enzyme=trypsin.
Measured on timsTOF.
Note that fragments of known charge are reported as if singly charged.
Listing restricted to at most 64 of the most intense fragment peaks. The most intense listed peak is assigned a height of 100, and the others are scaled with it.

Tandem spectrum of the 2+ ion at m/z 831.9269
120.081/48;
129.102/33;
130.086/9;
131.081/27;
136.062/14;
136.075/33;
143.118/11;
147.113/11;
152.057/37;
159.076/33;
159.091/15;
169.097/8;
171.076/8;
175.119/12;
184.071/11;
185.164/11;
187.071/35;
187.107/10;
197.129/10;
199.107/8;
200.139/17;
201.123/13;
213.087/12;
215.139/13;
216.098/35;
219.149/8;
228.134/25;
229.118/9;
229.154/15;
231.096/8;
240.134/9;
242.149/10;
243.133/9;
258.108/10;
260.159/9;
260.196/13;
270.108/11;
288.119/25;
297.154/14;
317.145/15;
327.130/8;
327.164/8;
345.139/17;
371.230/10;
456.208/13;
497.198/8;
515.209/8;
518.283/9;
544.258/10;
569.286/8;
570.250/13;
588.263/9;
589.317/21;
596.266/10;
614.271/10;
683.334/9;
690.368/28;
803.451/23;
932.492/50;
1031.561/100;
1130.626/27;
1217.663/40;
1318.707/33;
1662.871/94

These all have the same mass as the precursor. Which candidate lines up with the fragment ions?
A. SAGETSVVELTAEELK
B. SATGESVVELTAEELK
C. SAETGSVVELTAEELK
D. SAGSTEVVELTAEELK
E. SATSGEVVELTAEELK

Pick A, SAGETSVVELTAEELK.

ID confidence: confident, 99%
Ions assigned:
147.11 y1
260.20 y2
518.28 y4
589.32 y5
690.37 y6
803.45 y7
932.49 y8
1031.56 y9
1130.63 y10
1217.66 y11
1318.71 y12
159.08 b2
216.10 b3
345.14 b4
129.10 y1-H2O
130.09 y1-NH3
371.23 y3-H2O
327.13 b4-H2O
515.21 b6-H2O
614.27 b7-H2O
131.08 a2
317.15 a4
169.10 SV-H2O internal
187.07 GE internal
187.11 SV internal
197.13 LT-H2O internal
201.12 VE-CO internal
213.09 ET-H2O internal
215.14 LT internal
229.12 VE internal
231.10 ET internal
243.13 EL internal
258.11 AGE internal
270.11 GET-H2O internal
288.12 GET internal